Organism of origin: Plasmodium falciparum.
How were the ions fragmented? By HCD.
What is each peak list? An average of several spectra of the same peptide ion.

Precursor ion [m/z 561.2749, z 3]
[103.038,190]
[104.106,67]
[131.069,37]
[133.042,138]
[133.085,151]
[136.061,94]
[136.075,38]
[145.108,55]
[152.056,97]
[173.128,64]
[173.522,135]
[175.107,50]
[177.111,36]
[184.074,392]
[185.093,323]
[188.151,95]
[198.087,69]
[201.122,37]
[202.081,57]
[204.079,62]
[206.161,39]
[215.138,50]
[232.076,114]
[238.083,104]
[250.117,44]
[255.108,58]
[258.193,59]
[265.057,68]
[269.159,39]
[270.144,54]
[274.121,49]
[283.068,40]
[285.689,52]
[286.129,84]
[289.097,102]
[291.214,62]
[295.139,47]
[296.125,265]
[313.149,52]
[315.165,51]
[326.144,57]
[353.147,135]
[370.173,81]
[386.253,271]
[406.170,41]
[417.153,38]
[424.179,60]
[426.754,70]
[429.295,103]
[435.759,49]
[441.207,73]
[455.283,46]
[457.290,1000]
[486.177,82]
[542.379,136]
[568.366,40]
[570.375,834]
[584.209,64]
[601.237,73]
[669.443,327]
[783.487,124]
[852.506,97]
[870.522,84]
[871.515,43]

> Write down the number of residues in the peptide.
It has 14 residues.

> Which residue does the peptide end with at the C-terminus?
Proline, written P.

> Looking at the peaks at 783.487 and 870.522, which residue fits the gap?
Observed 87.035, residue mass 87.032, matched to serine (S).

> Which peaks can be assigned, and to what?
133.042	immonium C(cam)
145.108	intact tag
173.128	internal SL-CO
184.074	internal NS-H2O
185.093	y2-H3PO4
201.122	internal SL
202.081	internal NS
204.079	internal C[Carbamidomethyl]A-CO
232.076	internal C[Carbamidomethyl]A
258.193	b1
265.057	y2-H2O
274.121	internal LC[Carbamidomethyl]
283.068	y2
289.097	internal C[Carbamidomethyl]AG
313.149	y3-H3PO4
315.165	internal NSL
370.173	y4-H3PO4
386.253	b2
417.153	internal C[Carbamidomethyl]AGQ
429.295	a3
441.207	y5-H3PO4
457.290	b3
542.379	a4
570.375	b4
601.237	y6-H3PO4
669.443	b5
783.487	b6
852.506	b7-H2O
870.522	b7
871.515	b7 13C

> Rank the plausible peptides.
[iTRAQ4plex]-LQALVNSLC[Carbamidomethyl]AGQS[Phospho]P (prob. 0.99)